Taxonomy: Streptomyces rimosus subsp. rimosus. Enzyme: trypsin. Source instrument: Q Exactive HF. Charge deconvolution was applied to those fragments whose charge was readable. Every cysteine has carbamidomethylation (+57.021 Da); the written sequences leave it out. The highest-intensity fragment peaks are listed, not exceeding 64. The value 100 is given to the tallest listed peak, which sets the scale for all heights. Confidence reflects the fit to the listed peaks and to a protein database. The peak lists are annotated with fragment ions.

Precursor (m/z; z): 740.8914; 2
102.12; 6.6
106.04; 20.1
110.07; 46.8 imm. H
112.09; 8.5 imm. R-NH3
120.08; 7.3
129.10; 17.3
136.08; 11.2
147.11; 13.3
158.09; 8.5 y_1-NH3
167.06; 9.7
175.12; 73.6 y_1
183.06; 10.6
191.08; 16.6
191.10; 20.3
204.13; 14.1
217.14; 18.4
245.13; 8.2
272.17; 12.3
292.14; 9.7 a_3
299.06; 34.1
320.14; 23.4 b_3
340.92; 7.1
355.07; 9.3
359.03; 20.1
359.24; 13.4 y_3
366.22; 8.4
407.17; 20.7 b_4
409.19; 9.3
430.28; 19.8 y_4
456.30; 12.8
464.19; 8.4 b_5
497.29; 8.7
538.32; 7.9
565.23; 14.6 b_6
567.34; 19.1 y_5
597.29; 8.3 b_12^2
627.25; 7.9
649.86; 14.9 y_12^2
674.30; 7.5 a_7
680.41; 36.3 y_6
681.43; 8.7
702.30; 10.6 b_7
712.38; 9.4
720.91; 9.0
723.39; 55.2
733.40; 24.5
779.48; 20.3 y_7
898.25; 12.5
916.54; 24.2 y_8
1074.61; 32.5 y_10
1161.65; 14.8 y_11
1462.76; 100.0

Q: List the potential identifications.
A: [Gln->pyro-Glu]-QAHSGTHVLHAALR
Posterior probability: 99%